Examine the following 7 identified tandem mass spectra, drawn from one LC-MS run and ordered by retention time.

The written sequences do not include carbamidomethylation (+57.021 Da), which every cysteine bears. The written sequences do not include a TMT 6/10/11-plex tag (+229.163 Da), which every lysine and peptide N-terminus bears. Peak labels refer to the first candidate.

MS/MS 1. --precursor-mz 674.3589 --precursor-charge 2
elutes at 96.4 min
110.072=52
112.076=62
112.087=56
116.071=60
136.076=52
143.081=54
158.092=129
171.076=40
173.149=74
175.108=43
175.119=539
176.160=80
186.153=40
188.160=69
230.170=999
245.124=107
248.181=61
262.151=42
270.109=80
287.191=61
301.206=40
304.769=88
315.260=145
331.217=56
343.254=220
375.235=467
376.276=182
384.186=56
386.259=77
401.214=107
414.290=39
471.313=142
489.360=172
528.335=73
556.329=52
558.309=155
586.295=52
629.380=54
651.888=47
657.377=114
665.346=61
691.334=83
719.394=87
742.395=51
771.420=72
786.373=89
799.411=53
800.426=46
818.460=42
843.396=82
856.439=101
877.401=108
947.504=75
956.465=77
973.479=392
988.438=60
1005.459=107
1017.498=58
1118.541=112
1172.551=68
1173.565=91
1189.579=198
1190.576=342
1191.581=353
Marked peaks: 175.119 (y1), 262.151 (y2), 375.235 (y3), 691.334 (y6), 877.401 (y8), 1005.459 (y9), 343.254 (b1), 471.313 (b2), 528.335 (b3), 657.377 (b4), 771.420 (b5), 973.479 (b7), 158.092 (y1-17), 245.124 (y2-17), 988.438 (y9-17), 315.260 (a1), 629.380 (a4), 665.346 (p-18^2+), 112.087 (imm. R-17), 230.170 (tag ion)
Possible sequences:
1. LQGENSDLSR (0.95)
Intensity explained: 51%

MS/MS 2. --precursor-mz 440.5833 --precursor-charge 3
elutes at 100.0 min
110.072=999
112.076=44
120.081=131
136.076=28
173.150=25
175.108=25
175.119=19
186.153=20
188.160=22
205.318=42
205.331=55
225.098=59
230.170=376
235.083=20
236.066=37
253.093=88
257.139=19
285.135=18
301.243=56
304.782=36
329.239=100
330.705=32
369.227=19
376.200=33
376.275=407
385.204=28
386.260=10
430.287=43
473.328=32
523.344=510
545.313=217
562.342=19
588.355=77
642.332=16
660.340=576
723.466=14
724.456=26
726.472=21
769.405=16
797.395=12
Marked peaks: 376.275 (y1), 523.344 (y2), 330.705 (y3^2+), 329.239 (b1), 430.287 (b2), 545.313 (b3), 660.340 (b4), 797.395 (b5), 642.332 (b4-18), 301.243 (a1), 769.405 (a5), 225.098 (int(DH-28)), 253.093 (int(DH)), 257.139 (int(HF-28)), 285.135 (int(HF)), 110.072 (imm. H), 120.081 (imm. F), 230.170 (tag ion)
Possible sequences:
1. VTDDHFK (0.90)
Intensity explained: 85%

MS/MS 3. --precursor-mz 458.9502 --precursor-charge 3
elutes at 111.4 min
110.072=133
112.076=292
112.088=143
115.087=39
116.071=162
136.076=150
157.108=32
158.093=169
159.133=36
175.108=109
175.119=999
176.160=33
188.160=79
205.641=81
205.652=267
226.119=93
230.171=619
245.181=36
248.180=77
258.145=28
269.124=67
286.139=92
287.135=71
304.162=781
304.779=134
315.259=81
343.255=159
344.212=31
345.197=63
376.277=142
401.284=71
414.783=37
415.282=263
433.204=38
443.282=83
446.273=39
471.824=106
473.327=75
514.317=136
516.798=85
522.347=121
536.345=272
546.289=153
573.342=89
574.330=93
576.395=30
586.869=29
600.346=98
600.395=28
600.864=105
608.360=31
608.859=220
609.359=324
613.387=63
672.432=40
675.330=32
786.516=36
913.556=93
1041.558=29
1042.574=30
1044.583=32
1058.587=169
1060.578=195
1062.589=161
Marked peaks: 175.119 (y1), 304.162 (y2), 433.204 (y3), 546.289 (y4), 675.330 (y5), 516.798 (y6^2+), 343.255 (b1), 415.282 (b3^2+), 471.824 (b4^2+), 536.345 (b5^2+), 600.864 (b6^2+), 157.108 (y1-18), 158.093 (y1-17), 287.135 (y2-17), 315.259 (a1), 600.395 (int(KEL)), 112.088 (imm. R-17), 230.171 (tag ion)
Possible sequences:
1. LKELEER (0.99)
Intensity explained: 48%

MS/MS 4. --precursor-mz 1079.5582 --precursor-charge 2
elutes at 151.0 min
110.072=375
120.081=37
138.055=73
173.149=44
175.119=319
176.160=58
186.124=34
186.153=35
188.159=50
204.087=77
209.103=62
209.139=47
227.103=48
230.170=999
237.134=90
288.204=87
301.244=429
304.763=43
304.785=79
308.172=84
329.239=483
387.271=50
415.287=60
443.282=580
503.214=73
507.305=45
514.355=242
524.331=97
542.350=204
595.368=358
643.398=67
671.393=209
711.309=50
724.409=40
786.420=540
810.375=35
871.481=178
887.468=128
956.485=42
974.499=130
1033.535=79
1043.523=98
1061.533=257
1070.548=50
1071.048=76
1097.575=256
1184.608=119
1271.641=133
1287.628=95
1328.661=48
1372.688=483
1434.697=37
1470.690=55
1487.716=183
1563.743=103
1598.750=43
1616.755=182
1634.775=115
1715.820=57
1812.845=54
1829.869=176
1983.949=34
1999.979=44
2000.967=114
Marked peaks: 175.119 (y1), 288.204 (y2), 387.271 (y3), 524.331 (y4), 595.368 (y5), 724.409 (y6), 871.481 (y7), 1097.575 (y9), 1184.608 (y10), 1271.641 (y11), 1372.688 (y12), 1487.716 (y13), 1616.755 (y14), 1715.820 (y15), 1829.869 (y16), 329.239 (b1), 443.282 (b2), 542.350 (b3), 671.393 (b4), 786.420 (b5), 887.468 (b6), 974.499 (b7), 1061.533 (b8), 1287.628 (b10), 1434.697 (b11), 1563.743 (b12), 1634.775 (b13), 507.305 (y4-17), 1470.690 (y13-17), 1598.750 (y14-18), 1812.845 (y16-17), 956.485 (b7-18), 1043.523 (b8-18), 301.244 (a1), 415.287 (a2), 514.355 (a3), 643.398 (a4), 1033.535 (a8), 1070.548 (p-18^2+), 1071.048 (p-17^2+), 209.103 (int(AH)), 209.139 (int(HV-28)), 227.103 (int(PE)), 237.134 (int(HV)), 308.172 (int(AHV)), 503.214 (int(PEFE)), 711.309 (int(PEFEAH)), 110.072 (imm. H), 120.081 (imm. F), 230.170 (tag ion)
Possible sequences:
1. VNVEDTSSPEFEAHVLR (0.99)
Intensity explained: 92%

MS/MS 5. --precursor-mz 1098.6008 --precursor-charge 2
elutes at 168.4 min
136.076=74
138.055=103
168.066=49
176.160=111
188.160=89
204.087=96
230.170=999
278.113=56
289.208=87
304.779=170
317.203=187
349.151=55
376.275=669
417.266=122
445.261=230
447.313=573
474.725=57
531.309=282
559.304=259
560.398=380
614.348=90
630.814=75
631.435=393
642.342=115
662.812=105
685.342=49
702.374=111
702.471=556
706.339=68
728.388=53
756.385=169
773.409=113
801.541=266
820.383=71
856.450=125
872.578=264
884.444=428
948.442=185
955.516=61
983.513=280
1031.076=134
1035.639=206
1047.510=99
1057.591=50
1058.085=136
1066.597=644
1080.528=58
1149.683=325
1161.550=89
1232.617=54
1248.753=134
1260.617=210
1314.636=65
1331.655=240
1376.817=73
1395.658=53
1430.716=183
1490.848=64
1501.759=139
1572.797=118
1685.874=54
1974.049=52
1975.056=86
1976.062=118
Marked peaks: 376.275 (y1), 447.313 (y2), 560.398 (y3), 631.435 (y4), 702.471 (y5), 801.541 (y6), 872.578 (y7), 1035.639 (y8), 1149.683 (y9), 1248.753 (y10), 1376.817 (y11), 1490.848 (y12), 317.203 (b1), 445.261 (b2), 559.304 (b3), 706.339 (b4), 820.383 (b5), 948.442 (b6), 1047.510 (b7), 1161.550 (b8), 1395.658 (b10), 642.342 (b4-64), 756.385 (b5-64), 884.444 (b6-64), 983.513 (b7-64), 1260.617 (b9-64), 1331.655 (b10-64), 1430.716 (b11-64), 1501.759 (b12-64), 1572.797 (b13-64), 1685.874 (b14-64), 289.208 (a1), 417.266 (a2), 531.309 (a3), 1066.597 (p-64^2+), 278.113 (int(NY)), 349.151 (int(NYA)), 136.076 (imm. Y), 230.170 (tag ion)
Possible sequences:
1. SQNM(ox)NQVNYAVAALAK (0.99)
Intensity explained: 81%

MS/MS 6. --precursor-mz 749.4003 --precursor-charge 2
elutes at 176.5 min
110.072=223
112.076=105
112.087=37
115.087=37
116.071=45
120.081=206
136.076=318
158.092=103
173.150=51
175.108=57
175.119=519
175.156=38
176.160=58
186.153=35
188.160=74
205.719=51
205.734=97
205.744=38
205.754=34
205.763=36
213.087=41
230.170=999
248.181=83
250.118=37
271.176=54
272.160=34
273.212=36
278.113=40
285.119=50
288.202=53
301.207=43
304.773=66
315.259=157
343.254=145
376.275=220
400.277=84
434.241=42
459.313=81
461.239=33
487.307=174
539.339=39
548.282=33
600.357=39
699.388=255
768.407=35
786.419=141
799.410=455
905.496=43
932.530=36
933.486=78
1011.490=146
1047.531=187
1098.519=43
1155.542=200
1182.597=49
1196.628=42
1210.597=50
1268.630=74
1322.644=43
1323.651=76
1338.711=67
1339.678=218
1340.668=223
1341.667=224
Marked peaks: 175.119 (y1), 288.202 (y2), 799.410 (y6), 1011.490 (y8), 1098.519 (y9), 1155.542 (y10), 343.254 (b1), 400.277 (b2), 487.307 (b3), 699.388 (b5), 786.419 (b6), 933.486 (b7), 1047.531 (b8), 1210.597 (b9), 158.092 (y1-17), 271.176 (y2-17), 434.241 (y3-17), 548.282 (y4-17), 768.407 (b6-18), 315.259 (a1), 459.313 (a3), 905.496 (a7), 1182.597 (a9), 213.087 (int(PD)), 250.118 (int(NY-28)), 278.113 (int(NY)), 112.087 (imm. R-17), 120.081 (imm. F), 136.076 (imm. Y), 230.170 (tag ion)
Possible sequences:
1. LGSPDSFNYLR (0.99)
Intensity explained: 65%

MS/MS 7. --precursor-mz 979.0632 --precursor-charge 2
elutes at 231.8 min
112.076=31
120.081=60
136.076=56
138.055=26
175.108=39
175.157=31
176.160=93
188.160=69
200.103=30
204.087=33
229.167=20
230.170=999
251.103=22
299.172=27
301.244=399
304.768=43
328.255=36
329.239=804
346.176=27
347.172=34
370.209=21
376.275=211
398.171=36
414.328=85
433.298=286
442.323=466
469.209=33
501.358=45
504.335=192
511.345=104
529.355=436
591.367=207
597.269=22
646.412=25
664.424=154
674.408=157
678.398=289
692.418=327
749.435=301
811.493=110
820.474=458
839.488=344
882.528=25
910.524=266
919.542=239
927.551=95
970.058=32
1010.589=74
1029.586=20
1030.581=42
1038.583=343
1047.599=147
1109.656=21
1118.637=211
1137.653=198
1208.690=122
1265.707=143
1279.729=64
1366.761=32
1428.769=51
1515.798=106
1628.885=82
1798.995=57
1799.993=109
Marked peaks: 376.275 (y1), 433.298 (y2), 504.335 (y3), 591.367 (y4), 678.398 (y5), 749.435 (y6), 820.474 (y7), 919.542 (y8), 1047.599 (y9), 1118.637 (y10), 1265.707 (y11), 1428.769 (y12), 1515.798 (y13), 1628.885 (y14), 329.239 (b1), 442.323 (b2), 529.355 (b3), 692.418 (b4), 839.488 (b5), 910.524 (b6), 1038.583 (b7), 1137.653 (b8), 1208.690 (b9), 1279.729 (b10), 1366.761 (b11), 1029.586 (y9-18), 1030.581 (y9-17), 511.345 (b3-18), 674.408 (b4-18), 301.244 (a1), 414.328 (a2), 501.358 (a3), 664.424 (a4), 811.493 (a5), 882.528 (a6), 1010.589 (a7), 1109.656 (a8), 970.058 (p-18^2+), 200.103 (int(AQ)), 251.103 (int(SY)), 299.172 (int(AQV)), 347.172 (int(FAQ)), 370.209 (int(AQVA)), 398.171 (int(SYF)), 469.209 (int(SYFA)), 120.081 (imm. F), 136.076 (imm. Y), 230.170 (tag ion)
Possible sequences:
1. VISYFAQVAASSAGK (0.99)
Intensity explained: 92%

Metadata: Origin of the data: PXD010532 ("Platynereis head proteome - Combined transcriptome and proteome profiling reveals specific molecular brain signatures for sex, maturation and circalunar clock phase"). The origin of the sample is Platynereis dumerilii. The sample: material: head; time: immature; mixed in run: new moon and free-running full moon, immature heads. The proteins underwent trypsin digestion. Measured on Q Exactive (HCD).